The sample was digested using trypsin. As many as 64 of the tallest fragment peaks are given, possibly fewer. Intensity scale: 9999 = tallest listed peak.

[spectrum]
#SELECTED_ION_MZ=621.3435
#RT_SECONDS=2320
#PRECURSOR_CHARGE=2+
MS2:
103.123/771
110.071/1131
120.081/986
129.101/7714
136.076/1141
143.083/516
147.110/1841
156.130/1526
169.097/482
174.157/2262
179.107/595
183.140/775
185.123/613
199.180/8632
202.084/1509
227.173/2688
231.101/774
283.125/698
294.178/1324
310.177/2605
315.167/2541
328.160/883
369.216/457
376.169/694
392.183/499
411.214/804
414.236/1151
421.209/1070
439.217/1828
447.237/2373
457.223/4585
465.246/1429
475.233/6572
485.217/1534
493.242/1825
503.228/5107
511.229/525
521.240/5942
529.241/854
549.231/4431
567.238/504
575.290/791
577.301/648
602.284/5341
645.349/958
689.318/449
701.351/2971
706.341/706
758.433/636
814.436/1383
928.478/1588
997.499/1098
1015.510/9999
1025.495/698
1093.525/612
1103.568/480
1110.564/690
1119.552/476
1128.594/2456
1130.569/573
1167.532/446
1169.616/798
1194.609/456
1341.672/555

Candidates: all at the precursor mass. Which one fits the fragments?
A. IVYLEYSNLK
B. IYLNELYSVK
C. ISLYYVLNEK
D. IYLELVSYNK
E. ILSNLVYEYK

E, sequence ILSNLVYEYK. Matched b and y ions stand at 2 for A, 2 for B, 3 for C, 2 for D and 10 for E.

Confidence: near certain
Identified fragments:
129.101 → y1-H2O
136.076 → imm Y
147.110 → y1
199.180 → a2
227.173 → b2
310.177 → y2
315.167 → internal LSN
392.183 → internal VYE
414.236 → internal SNLV
421.209 → y3-H2O
439.217 → y3
602.284 → y4
701.351 → y5
814.436 → y6
928.478 → y7
997.499 → y8-H2O
1015.510 → y8
1128.594 → y9